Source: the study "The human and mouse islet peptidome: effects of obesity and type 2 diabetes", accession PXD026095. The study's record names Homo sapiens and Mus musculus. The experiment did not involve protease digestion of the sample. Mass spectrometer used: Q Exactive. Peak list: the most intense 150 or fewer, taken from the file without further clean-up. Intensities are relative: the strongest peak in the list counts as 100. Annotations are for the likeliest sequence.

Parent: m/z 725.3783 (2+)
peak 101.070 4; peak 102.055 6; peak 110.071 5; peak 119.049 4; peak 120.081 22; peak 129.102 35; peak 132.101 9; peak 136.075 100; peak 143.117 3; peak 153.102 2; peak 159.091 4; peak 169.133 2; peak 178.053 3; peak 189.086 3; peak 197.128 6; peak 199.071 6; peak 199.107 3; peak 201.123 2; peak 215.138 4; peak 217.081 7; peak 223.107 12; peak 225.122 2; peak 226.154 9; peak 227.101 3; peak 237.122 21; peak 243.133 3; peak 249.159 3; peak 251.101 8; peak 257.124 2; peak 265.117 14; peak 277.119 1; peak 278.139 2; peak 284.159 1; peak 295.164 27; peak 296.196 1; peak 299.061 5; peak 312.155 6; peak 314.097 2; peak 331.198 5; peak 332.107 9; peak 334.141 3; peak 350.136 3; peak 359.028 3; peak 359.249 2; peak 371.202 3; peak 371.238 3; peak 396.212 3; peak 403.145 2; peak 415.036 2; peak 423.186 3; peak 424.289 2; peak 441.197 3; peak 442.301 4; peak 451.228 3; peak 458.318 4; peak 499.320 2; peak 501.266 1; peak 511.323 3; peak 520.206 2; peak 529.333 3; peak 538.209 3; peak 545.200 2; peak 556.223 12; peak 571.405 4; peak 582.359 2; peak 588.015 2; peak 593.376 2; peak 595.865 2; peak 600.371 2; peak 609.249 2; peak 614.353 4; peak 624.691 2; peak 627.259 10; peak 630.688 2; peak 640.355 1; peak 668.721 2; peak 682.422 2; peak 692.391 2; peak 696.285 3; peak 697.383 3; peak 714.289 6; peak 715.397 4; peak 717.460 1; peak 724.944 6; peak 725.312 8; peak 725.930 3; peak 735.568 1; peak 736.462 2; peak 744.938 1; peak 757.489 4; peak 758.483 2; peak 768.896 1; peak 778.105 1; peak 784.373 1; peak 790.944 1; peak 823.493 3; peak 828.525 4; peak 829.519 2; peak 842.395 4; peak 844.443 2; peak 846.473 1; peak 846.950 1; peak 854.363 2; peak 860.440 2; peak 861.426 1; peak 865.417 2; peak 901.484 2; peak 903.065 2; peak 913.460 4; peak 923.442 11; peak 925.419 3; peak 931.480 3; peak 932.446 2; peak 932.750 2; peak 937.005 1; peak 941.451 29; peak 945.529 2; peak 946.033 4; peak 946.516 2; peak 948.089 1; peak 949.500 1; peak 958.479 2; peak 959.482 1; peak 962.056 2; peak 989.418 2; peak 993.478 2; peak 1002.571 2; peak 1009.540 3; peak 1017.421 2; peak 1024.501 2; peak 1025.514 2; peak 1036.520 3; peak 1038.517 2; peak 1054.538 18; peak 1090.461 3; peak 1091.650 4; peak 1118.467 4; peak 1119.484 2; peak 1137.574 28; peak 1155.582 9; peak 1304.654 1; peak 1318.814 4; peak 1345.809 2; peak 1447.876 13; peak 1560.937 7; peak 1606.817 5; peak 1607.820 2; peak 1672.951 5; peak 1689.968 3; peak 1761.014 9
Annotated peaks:
132.101 y1 +L
295.164 y2 +Y
396.212 y3 +T
736.462 y6 +KVI
823.493 y7 +S
1009.540 y9 +DA
225.122 b2 +(-17.03)-QL
312.155 b3 +S
441.197 b4 +E
556.223 b5 +D
627.259 b6 +A
714.289 b7 +S
842.395 b8 +K
941.451 b9 +V
1054.538 b10 +I
1155.582 b11 +T
423.186 b4-H2O
538.209 b5-H2O
609.249 b6-H2O
696.285 b7-H2O
923.442 b9-H2O
1036.520 b10-H2O
1137.574 b11-H2O
197.128 a2
284.159 a3
913.460 a9
189.086 SE-CO internal
199.071 SE-H2O internal
201.123 LS internal
215.138 IT internal
217.081 SE internal
237.122 TY-CO internal
265.117 TY internal
314.097 SED-H2O internal
332.107 SED internal
403.145 SEDA internal
442.301 KVIT internal
101.070 immonium Q
102.055 immonium E
136.075 immonium Y
Best match: (-17.03)-QLSEDASKVITYL
Reliability: 99%
Modifications: cyclisation to pyroglutamate on the N-terminus
Formula: C65H104N14O23
Precursor mass error: +1.5 ppm
Share of listed intensity explained: 52%
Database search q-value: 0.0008
Source protein: Secretogranin-2 (Scg2, Q03517)
Position in protein: 304-316
Precursor neutral mass: 1448.742 Da